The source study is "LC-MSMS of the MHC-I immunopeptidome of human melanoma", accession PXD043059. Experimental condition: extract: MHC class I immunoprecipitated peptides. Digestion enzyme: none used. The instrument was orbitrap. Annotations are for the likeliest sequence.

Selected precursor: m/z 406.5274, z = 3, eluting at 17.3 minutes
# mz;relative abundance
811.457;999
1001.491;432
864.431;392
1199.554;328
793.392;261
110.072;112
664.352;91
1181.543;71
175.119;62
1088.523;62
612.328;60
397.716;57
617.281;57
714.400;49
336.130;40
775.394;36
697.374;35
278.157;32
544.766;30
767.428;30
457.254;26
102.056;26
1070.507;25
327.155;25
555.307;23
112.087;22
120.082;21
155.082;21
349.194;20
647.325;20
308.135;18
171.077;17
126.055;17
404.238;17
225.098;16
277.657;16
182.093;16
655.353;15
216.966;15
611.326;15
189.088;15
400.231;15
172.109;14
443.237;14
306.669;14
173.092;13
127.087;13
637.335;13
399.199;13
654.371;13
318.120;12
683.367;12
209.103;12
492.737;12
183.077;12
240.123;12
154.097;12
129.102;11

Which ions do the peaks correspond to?
175.119,y1
664.352,y5
793.392,y6
864.431,y7
1001.491,y8
1088.523,y9
544.766,y9^2+
443.237,y3-NH3
647.325,y5-NH3
492.737,y8-NH3^2+
1070.507,y9-H2O
336.130,b3-H2O
102.056,a1
189.088,a2
209.103,internal HA
225.098,internal SH
110.072,imm(H)
112.087,imm(R-NH3)
120.082,imm(F)

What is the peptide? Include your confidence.
ESHAEGFRER
Probability: 0.99

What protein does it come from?
Mannosyl-oligosaccharide glucosidase (MOGS, Q13724), residues 362 to 371.

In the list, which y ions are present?
y1, y5, y6, y7, y8 and y9.

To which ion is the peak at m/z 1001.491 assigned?
The peak at m/z 1001.491 is the ion y8, which here means the last 8 residues (HAEGFRER), charge 1+.

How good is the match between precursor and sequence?
The computed m/z is 406.5268; the error is therefore +1.5 ppm.